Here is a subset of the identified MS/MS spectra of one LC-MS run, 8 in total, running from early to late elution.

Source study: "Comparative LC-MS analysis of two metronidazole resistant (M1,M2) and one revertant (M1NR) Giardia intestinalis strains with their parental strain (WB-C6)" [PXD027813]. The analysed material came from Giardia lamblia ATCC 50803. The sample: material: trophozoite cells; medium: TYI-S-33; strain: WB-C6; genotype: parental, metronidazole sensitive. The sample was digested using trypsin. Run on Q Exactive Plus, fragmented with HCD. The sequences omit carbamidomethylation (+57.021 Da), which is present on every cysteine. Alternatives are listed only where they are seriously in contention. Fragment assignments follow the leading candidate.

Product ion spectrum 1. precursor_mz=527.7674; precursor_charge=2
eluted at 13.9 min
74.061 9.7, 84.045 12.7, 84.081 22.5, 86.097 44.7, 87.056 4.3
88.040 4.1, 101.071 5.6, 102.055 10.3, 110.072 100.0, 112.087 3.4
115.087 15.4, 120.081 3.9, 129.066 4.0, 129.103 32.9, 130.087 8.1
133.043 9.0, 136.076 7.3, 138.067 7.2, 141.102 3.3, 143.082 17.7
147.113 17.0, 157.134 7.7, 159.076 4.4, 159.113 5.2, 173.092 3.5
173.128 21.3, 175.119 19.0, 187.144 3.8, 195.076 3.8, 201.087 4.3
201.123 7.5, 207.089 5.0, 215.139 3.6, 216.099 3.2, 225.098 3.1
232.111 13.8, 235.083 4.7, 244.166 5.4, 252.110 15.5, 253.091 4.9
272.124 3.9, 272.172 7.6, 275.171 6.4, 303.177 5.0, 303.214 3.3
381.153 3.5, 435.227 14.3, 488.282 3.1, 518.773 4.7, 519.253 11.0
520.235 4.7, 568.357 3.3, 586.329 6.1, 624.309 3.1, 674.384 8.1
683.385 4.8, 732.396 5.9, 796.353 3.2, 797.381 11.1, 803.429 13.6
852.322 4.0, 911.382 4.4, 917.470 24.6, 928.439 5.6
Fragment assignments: 84.045 imm E-H2O, 86.097 imm L/I, 87.056 imm N, 102.055 imm E, 110.072 imm H, 112.087 imm R-NH3, 175.119 y(1), 235.083 b(2)-NH3, 252.110 b(2), 381.153 b(3), 488.282 y(4), 519.253 precursor-NH3²⁺, 674.384 y(6), 803.429 y(7), 917.470 y(8)
Assignment: HNESVIAER
Probability: 0.99
Mass error: -0.1 ppm
Intensity explained: 43%
From protein: Chromosome segregation protein (GL50803_0014345, A8BZG4)

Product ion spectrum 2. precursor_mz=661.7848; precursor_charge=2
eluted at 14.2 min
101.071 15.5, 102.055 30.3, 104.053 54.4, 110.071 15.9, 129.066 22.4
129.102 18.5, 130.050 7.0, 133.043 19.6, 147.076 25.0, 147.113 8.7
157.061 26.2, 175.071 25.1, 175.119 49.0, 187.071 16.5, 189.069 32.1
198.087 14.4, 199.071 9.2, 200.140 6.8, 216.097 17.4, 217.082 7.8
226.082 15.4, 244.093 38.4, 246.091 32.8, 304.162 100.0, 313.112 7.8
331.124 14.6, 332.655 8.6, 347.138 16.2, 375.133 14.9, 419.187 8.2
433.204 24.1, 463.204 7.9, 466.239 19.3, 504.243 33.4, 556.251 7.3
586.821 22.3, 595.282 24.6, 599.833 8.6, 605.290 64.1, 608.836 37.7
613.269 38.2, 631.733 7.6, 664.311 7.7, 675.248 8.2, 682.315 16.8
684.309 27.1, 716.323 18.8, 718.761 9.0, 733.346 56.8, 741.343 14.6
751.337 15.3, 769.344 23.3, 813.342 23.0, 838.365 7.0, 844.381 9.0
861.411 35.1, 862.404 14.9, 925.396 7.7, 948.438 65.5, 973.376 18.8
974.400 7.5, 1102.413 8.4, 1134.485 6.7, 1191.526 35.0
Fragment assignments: 101.071 imm Q, 102.055 imm E, 104.053 imm M, 175.119 y(1), 187.071 GE internal, 189.069 b(2), 198.087 SQ-H2O internal, 199.071 ES-H2O internal, 216.097 SQ internal, 217.082 ES internal, 226.082 GGE-H2O internal, 244.093 GGE internal, 246.091 b(3), 304.162 y(2), 331.124 GGES internal, 347.138 a(4), 375.133 b(4), 433.204 y(3), 504.243 y(4), 605.290 y(5), 716.323 y(6)-NH3, 733.346 y(6), 844.381 y(7)-NH3, 861.411 y(7), 948.438 y(8), 1191.526 y(11)
Assignment: MGGESQQTAEER
Probability: 0.99
Mass error: -1.4 ppm
Intensity explained: 58%
From protein: Nucleolar protein 12 (GL50803_006340, A0A644F2Q0)
Probable co-eluting peptide: RPPDESSSSSSSSSCECEAGHDER [z=4] - 419.187 y(3), 466.239 b(4), 556.251 y(4), 595.282 b(5), 613.269 y(5), 682.315 b(6), 684.309 y(6), 769.344 b(7), 973.376 y(8)

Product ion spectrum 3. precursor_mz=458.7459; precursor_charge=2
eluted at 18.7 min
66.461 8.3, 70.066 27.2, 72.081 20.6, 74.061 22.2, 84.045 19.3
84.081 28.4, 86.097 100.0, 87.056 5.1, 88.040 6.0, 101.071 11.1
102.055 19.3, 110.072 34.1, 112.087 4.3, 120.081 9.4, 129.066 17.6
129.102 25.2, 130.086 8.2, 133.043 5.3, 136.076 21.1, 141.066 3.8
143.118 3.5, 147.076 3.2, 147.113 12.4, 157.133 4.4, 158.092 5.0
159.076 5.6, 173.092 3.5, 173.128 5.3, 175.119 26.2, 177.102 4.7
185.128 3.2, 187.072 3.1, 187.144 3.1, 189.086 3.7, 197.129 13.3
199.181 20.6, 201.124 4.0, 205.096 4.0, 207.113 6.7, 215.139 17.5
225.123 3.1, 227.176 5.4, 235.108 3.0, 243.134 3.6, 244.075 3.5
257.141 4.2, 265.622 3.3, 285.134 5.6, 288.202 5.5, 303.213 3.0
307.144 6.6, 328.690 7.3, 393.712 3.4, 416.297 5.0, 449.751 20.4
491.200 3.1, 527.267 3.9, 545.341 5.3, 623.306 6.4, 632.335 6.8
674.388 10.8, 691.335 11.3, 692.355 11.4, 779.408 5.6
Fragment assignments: 84.045 imm E-H2O, 84.081 imm K-NH3, 86.097 imm L/I, 87.056 imm N, 101.071 a(1), 102.055 imm E, 112.087 imm R-NH3, 158.092 y(1)-NH3, 175.119 y(1), 303.213 y(2), 328.690 y(5)-H2O²⁺, 416.297 y(3), 545.341 y(4), 674.388 y(5)
Assignment: QNEELKR
Probability: 0.98
Mass error: -0.2 ppm
Intensity explained: 36%
From protein: Ankyrin repeat protein 1 (GL50803_0016672, A8B4G2)

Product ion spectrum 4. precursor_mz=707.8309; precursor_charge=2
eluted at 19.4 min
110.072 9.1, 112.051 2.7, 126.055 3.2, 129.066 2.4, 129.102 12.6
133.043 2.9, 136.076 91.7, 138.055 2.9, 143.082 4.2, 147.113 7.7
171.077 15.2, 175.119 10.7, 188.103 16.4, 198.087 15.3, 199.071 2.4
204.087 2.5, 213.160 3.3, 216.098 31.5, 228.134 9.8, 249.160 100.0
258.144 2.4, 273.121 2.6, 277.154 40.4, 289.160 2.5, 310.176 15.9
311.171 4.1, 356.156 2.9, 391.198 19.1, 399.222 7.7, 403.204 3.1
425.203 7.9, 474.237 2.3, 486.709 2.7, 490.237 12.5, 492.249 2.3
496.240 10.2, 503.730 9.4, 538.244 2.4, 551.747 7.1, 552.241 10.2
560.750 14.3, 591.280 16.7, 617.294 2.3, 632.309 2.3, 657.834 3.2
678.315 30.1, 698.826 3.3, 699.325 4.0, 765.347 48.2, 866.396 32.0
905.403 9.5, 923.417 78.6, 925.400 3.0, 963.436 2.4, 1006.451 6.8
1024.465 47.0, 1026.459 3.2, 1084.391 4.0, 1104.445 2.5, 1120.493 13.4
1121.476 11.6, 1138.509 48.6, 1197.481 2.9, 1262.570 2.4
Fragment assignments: 136.076 imm Y, 175.119 y(1), 188.103 NT-CO internal, 198.087 NT-H2O internal, 216.098 NT internal, 228.134 LN internal, 249.160 a(2), 273.121 NTG internal, 277.154 b(2), 289.160 y(2), 391.198 b(3), 403.204 y(3), 474.237 b(4)-H2O, 490.237 y(4), 492.249 b(4), 503.730 y(10)-H2O²⁺, 560.750 y(11)-H2O²⁺, 591.280 y(5), 617.294 y(12)-H2O²⁺, 632.309 b(6)-H2O, 678.315 y(6), 698.826 precursor-H2O²⁺, 699.325 precursor-H2O²⁺ isotope, 765.347 y(7), 866.396 y(8), 905.403 y(9)-H2O, 923.417 y(9), 1006.451 y(10)-H2O, 1024.465 y(10), 1120.493 y(11)-H2O, 1121.476 y(11)-NH3, 1138.509 y(11)
Assignment: YLNTGTSSTSNNR
Probability: 0.99
Mass error: -0.8 ppm
Intensity explained: 81%
From protein: Ubiquitin protein (GL50803_0015270, A8BD41)

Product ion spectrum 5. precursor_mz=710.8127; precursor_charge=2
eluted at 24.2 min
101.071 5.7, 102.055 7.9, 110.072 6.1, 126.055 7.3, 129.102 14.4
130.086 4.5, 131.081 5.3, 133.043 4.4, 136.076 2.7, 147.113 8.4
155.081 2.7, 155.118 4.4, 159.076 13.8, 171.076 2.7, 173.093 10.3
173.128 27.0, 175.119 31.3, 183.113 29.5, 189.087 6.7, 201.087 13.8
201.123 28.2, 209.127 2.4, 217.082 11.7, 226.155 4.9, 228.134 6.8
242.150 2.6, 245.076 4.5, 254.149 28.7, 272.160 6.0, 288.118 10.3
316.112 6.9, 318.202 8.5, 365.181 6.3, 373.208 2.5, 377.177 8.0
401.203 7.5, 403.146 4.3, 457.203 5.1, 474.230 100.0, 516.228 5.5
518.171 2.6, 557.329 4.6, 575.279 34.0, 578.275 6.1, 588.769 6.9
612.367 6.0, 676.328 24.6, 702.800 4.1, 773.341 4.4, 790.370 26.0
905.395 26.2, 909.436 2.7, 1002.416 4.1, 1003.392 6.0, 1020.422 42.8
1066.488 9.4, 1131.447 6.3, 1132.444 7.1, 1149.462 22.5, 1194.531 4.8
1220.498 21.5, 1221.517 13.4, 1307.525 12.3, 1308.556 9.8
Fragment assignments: 102.055 imm E, 131.081 SA-CO internal, 159.076 SA internal, 173.093 AE-CO internal, 173.128 a(2), 175.119 y(1), 183.113 b(2)-H2O, 201.087 AE internal, 201.123 b(2), 217.082 ED-CO internal, 245.076 ED internal, 254.149 b(3)-H2O, 272.160 b(3), 288.118 SAE internal, 316.112 AED internal, 373.208 a(4), 377.177 y(3), 401.203 b(4), 403.146 SAED internal, 457.203 y(4)-NH3, 474.230 y(4), 516.228 b(5), 575.279 y(5), 676.328 y(6), 773.341 y(7)-NH3, 790.370 y(7), 905.395 y(8), 1002.416 y(9)-H2O, 1003.392 y(9)-NH3, 1020.422 y(9), 1131.447 y(10)-H2O, 1132.444 y(10)-NH3, 1149.462 y(10), 1220.498 y(11), 1307.525 y(12)
Assignment: LSAEDDNTTPSDR
Probability: 0.99
Mass error: -0.4 ppm
Intensity explained: 78%
From protein: N-alpha-acetyltransferase 40 (GL50803_0014192, A0A644F7G2)

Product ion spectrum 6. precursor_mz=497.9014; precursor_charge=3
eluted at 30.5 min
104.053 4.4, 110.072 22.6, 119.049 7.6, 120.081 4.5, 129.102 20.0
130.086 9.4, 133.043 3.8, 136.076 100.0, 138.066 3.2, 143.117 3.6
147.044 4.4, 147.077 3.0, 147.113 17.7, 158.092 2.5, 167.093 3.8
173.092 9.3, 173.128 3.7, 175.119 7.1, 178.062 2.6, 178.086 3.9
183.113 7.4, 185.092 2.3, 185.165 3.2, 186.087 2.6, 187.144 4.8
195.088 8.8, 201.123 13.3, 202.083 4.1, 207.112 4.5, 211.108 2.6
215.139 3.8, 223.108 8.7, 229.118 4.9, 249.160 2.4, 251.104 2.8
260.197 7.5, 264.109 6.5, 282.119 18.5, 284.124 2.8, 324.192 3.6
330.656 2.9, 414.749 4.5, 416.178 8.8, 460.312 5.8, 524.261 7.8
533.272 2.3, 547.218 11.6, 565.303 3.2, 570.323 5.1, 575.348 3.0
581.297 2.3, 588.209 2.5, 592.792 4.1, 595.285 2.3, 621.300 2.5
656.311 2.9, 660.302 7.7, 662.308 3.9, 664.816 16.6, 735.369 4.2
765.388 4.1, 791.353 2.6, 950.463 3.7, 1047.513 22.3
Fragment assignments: 110.072 imm H, 129.102 y(1)-H2O, 130.086 y(1)-NH3, 133.043 imm C(cam), 136.076 imm Y, 147.113 y(1), 167.093 GH-CO internal, 173.128 SI-CO internal, 183.113 SI-H2O internal, 185.092 PS internal, 187.144 y(3)²⁺, 195.088 GH internal, 201.123 SI internal, 223.108 a(2), 251.104 b(2), 260.197 y(2), 264.109 SGH-H2O internal, 282.119 SGH internal, 460.312 y(4), 524.261 y(9)²⁺, 588.209 PSQCD internal, 592.792 y(10)²⁺, 621.300 y(11)²⁺, 656.311 y(12)-NH3²⁺, 664.816 y(12)²⁺, 735.369 y(6), 950.463 y(8), 1047.513 y(9)
Assignment: YSGHPSQCDSILK
Probability: 0.99
Mass error: -0.0 ppm
Intensity explained: 68%
From protein: FixW protein (GL50803_0023888, A8B3R0)

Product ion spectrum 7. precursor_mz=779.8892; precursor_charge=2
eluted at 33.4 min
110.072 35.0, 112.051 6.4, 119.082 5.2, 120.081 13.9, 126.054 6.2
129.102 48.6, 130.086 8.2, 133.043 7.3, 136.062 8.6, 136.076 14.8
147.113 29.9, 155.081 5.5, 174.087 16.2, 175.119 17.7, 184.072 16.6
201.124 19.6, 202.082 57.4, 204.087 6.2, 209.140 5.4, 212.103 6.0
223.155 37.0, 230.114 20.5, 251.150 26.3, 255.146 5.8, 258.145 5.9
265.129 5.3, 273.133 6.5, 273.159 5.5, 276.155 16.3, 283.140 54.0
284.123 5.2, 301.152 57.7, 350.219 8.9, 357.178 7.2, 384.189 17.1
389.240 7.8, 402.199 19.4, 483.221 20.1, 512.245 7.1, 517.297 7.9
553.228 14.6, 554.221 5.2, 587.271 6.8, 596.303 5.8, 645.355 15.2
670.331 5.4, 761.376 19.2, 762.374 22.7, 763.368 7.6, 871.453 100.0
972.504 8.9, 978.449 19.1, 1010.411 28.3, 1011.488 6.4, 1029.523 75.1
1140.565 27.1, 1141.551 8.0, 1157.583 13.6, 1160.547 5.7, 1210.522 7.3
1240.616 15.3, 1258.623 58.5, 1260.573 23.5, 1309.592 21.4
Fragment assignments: 129.102 y(1)-H2O, 130.086 y(1)-NH3, 147.113 y(1), 174.087 a(2), 184.072 b(2)-H2O, 201.124 VT internal, 202.082 b(2), 212.103 TQ-H2O internal, 230.114 TQ internal, 258.145 y(2)-H2O, 273.159 a(3), 276.155 y(2), 283.140 b(3)-H2O, 284.123 b(3)-NH3, 301.152 b(3), 384.189 b(4)-H2O, 389.240 y(3), 402.199 b(4), 483.221 PEQQ internal, 512.245 b(5)-H2O, 517.297 y(4), 596.303 PEQQI internal, 645.355 y(5), 871.453 y(7), 972.504 y(8), 1029.523 y(9), 1157.583 y(10), 1240.616 y(11)-H2O, 1258.623 y(11)
Assignment: NSVTQGTPEQQIEK
Probability: 0.99
Mass error: +0.2 ppm
Intensity explained: 62%
From protein: Importin N-terminal domain-containing protein (GL50803_0061554, A0A644EY25)

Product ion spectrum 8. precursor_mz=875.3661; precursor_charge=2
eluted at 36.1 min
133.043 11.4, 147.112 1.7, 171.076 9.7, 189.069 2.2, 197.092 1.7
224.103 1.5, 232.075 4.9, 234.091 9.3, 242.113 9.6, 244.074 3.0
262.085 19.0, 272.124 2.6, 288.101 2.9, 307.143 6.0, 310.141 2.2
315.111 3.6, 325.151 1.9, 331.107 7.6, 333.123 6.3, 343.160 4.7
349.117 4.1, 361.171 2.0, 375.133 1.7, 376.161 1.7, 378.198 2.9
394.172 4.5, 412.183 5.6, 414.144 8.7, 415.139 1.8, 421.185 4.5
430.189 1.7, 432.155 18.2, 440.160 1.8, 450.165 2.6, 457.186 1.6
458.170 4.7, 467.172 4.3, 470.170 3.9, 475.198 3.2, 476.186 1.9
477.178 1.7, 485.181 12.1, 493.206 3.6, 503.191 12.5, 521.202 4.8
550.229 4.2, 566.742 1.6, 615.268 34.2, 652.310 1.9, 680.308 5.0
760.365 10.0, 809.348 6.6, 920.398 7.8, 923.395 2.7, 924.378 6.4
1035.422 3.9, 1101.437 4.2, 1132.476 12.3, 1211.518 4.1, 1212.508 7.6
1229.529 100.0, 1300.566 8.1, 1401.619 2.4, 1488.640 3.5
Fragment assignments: 133.043 a(1), 147.112 y(1), 234.091 a(2), 244.074 b(2)-H2O, 262.085 b(2), 307.143 y(2), 310.141 PPD internal, 331.107 b(3)-H2O, 349.117 b(3), 361.171 TSTA internal, 421.185 y(3), 432.155 b(4)-H2O, 450.165 b(4), 470.170 PPDC internal, 493.206 a(5), 503.191 b(5)-H2O, 521.202 b(5), 550.229 y(4), 566.742 y(9)²⁺, 615.268 y(10)²⁺, 680.308 PPDCPI internal, 760.365 y(6), 920.398 y(7), 1035.422 y(8), 1132.476 y(9), 1211.518 y(10)-H2O, 1212.508 y(10)-NH3, 1229.529 y(10), 1300.566 y(11), 1401.619 y(12), 1488.640 y(13)
Assignment: CTSTAPPDCPIENCK
Probability: 0.99
Mass error: +0.5 ppm
Intensity explained: 71%
From protein: VSP with INR (GL50803_0014586, A0A644F893)